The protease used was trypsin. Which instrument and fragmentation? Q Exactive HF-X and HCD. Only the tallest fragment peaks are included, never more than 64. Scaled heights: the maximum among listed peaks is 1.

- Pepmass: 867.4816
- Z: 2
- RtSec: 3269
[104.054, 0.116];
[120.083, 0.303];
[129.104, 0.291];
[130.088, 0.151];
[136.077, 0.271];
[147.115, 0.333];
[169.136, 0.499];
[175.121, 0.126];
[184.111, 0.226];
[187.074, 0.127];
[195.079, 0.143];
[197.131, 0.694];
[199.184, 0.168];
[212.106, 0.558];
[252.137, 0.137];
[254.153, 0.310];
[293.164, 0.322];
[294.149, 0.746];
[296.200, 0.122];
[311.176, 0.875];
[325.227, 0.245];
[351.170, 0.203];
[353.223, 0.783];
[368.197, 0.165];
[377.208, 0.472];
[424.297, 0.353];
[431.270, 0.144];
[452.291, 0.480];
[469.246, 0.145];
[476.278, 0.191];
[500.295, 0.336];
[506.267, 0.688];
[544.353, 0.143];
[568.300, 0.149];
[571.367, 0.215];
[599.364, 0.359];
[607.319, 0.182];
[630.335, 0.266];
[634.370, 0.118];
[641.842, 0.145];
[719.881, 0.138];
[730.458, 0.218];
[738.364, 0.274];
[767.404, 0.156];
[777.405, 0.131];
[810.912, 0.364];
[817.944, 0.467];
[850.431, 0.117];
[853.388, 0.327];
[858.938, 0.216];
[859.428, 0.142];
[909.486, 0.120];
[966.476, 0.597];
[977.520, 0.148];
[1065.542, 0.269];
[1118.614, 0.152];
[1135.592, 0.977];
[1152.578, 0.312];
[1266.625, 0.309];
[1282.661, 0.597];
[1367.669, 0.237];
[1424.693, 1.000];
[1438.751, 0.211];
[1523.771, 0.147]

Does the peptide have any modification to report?
No, none.

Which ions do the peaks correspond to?
120.083 is F immonium | 129.104 is y1-H2O | 130.088 is y1-NH3 | 147.115 is y1 | 169.136 is a2 | 197.131 is b2 | 254.153 is int(PVG) | 296.200 is b3 | 325.227 is a4 | 353.223 is b4 | 424.297 is a5 | 452.291 is b5 | 500.295 is int(PVGVF) | 506.267 is y4 | 568.300 is y10++ | 571.367 is a6 | 599.364 is b6 | 630.335 is int(PEGAFK) | 719.881 is y13++ | 817.944 is y15++ | 909.486 is y8 | 1135.592 is y10 | 1282.661 is y11 | 1438.751 is y13

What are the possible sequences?
VPVGVFPEGAFKPFDK - very high, 99%
Probably co-isolated: NPVGTNSVIDMMVTEK, charge 2, m/z 867.93; its peaks: 212.106 is b2 | 311.176 is b3 | 368.197 is b4 | 377.208 is y3 | 469.246 is b5 | 476.278 is y4 | 607.319 is y5 | 738.364 is y6 | 853.388 is y7 | 966.476 is y8 | 1065.542 is y9 | 1152.578 is y10 | 1266.625 is y11 | 1367.669 is y12 | 1424.693 is y13 | 1523.771 is y14